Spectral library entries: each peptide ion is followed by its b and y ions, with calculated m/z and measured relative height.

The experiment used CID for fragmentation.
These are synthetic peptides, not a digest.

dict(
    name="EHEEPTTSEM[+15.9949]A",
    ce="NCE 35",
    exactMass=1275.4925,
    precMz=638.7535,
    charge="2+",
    mz_array=np.array([237.090, 267.109, 366.133, 396.151, 453.165, 456.191, 520.712, 525.194, 554.213, 574.232, 594.230, 622.247, 655.260, 723.294, 752.313, 824.342, 881.356, 911.374, 1010.398, 1040.417, 1187.452]),
    intensity_array=np.array([0.316, 0.040, 0.105, 0.046, 0.419, 0.002, 0.099, 0.588, 0.340, 0.009, 1.000, 0.051, 0.031, 0.299, 0.701, 0.581, 0.027, 0.273, 0.033, 0.632, 0.005]),
    annotation=["y2", "b2", "y3", "b3", "y4", "b8++", "b9++", "b4", "y5", "y10++", "b10++", "b5", "y6", "b6", "y7", "b7", "y8", "b8", "y9", "b9", "b10"]
)

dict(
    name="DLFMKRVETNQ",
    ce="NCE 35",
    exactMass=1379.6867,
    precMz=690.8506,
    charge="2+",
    mz_array=np.array([229.118, 261.119, 362.167, 373.693, 376.187, 396.215, 437.741, 491.210, 503.261, 507.227, 510.271, 560.795, 576.795, 590.278, 617.816, 633.337, 635.322, 746.379, 791.423, 874.474, 890.492, 1005.515, 1019.534, 1120.582, 1152.583, 1234.625]),
    intensity_array=np.array([0.147, 0.107, 0.120, 0.009, 0.295, 0.010, 0.049, 0.035, 0.243, 0.057, 0.068, 0.154, 0.606, 0.053, 0.525, 1.000, 0.025, 0.528, 0.236, 0.513, 0.224, 0.360, 0.542, 0.108, 0.132, 0.186]),
    annotation=["b2", "y2", "y3", "y6++", "b3", "b6++", "y7++", "y4", "y8++", "b4", "b8++", "b9++", "y9++", "y5", "b10++", "y10++", "b5", "y6", "b6", "y7", "b7", "y8", "b8", "b9", "y9", "b10"]
)

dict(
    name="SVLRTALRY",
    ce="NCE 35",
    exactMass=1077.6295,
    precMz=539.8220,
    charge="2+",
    mz_array=np.array([182.081, 187.108, 279.174, 300.192, 312.179, 314.692, 338.182, 371.235, 390.230, 446.772, 449.285, 451.266, 456.293, 496.306, 522.303, 557.341, 623.351, 628.378, 741.462, 779.452, 892.536, 897.563, 991.605]),
    intensity_array=np.array([0.077, 0.225, 0.157, 0.067, 0.006, 0.006, 0.077, 0.007, 0.040, 0.078, 1.000, 0.094, 0.208, 0.034, 0.494, 0.059, 0.636, 0.199, 0.628, 0.008, 0.005, 0.032, 0.001]),
    annotation=["y1", "b2", "b5++", "b3", "y5++", "b6++", "y2", "b7++", "y6++", "y7++", "b8++", "y3", "b4", "y8++", "y4", "b5", "y5", "b6", "b7", "y6", "y7", "b8", "y8"]
)

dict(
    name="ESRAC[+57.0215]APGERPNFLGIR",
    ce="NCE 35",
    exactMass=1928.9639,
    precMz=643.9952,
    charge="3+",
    mz_array=np.array([175.119, 187.095, 217.082, 288.203, 303.192, 338.148, 345.224, 360.214, 373.183, 386.674, 408.740, 415.185, 444.220, 458.309, 479.706, 486.791, 551.312, 557.757, 604.251, 605.377, 606.283, 628.349, 663.867, 675.288, 719.420, 736.839, 743.883, 772.341, 779.401, 793.381, 816.473, 821.891, 829.362, 857.452, 878.433, 958.405, 972.574, 1101.616, 1114.506, 1158.638]),
    intensity_array=np.array([0.005, 0.006, 0.021, 0.027, 0.028, 0.099, 0.083, 0.041, 0.103, 0.036, 0.133, 0.047, 0.084, 0.104, 0.079, 0.448, 0.146, 0.597, 0.218, 0.173, 0.217, 0.743, 0.494, 0.477, 0.176, 0.213, 0.303, 0.064, 1.000, 0.342, 0.858, 0.899, 0.125, 0.068, 0.888, 0.244, 0.029, 0.007, 0.021, 0.034]),
    annotation=["y1", "b3++", "b2", "y2", "y5++", "b6++", "y3", "y6++", "b3", "b7++", "y7++", "b8++", "b4", "y4", "b9++", "y8++", "y9++", "b10++", "b5", "y5", "b11++", "y11++", "y12++", "b6", "y6", "b13++", "y13++", "b7", "y14++", "b14++", "y7", "b15++", "b8", "y15++", "b16++", "b9", "y8", "y9", "b10", "y10"]
)

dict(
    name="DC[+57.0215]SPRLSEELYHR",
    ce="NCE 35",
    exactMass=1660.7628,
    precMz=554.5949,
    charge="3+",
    mz_array=np.array([175.119, 276.065, 294.666, 312.178, 359.188, 363.097, 408.687, 423.709, 460.150, 467.225, 473.208, 475.241, 523.767, 537.730, 588.325, 594.272, 601.817, 616.251, 650.344, 675.803, 693.860, 717.368, 729.335, 744.333, 773.875, 816.367, 846.410, 933.442, 945.409, 1046.526, 1074.452, 1187.536, 1350.599]),
    intensity_array=np.array([0.019, 0.079, 0.030, 0.040, 0.030, 0.027, 0.020, 0.013, 0.005, 0.036, 0.013, 0.176, 0.051, 0.113, 0.060, 0.046, 0.010, 0.012, 0.374, 0.020, 1.000, 0.067, 0.022, 0.057, 0.004, 0.022, 0.021, 0.007, 0.032, 0.002, 0.043, 0.012, 0.002]),
    annotation=["y1", "b2", "y4++", "y2", "y5++", "b3", "b7++", "y6++", "b4", "y7++", "b8++", "y3", "y8++", "b9++", "y4", "b10++", "y9++", "b5", "y10++", "b11++", "y11++", "y5", "b6", "b12++", "y12++", "b7", "y6", "y7", "b8", "y8", "b9", "b10", "b11"]
)

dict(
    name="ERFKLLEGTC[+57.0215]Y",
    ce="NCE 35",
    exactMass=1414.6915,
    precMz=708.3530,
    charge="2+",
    mz_array=np.array([286.151, 337.703, 342.112, 394.245, 433.219, 443.159, 458.766, 487.277, 492.247, 500.181, 537.801, 561.314, 565.781, 617.816, 629.224, 643.832, 674.398, 742.308, 787.482, 855.392, 916.525, 973.547, 983.487, 1074.594, 1130.555, 1234.625, 1286.656]),
    intensity_array=np.array([0.109, 0.008, 0.544, 0.012, 0.059, 0.083, 0.036, 0.048, 0.010, 0.102, 0.088, 0.476, 0.012, 0.363, 0.198, 0.579, 0.355, 0.204, 0.809, 0.129, 1.000, 0.221, 0.048, 0.306, 0.111, 0.011, 0.001]),
    annotation=["b2", "b5++", "y2", "b6++", "b3", "y3", "b7++", "b8++", "y8++", "y4", "b9++", "b4", "y9++", "b10++", "y5", "y10++", "b5", "y6", "b6", "y7", "b7", "b8", "y8", "b9", "y9", "b10", "y10"]
)

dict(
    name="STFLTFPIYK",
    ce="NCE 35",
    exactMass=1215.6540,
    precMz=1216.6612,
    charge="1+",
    mz_array=np.array([423.260, 449.239, 520.313, 550.287, 667.381, 697.356, 768.429, 794.408, 881.513, 907.492, 1028.582, 1070.556, 1129.629]),
    intensity_array=np.array([0.018, 0.011, 1.000, 0.022, 0.257, 0.055, 0.179, 0.016, 0.065, 0.023, 0.088, 0.039, 0.013]),
    annotation=["y3", "b4", "y4", "b5", "y5", "b6", "y6", "b7", "y7", "b8", "y8", "b9", "y9"]
)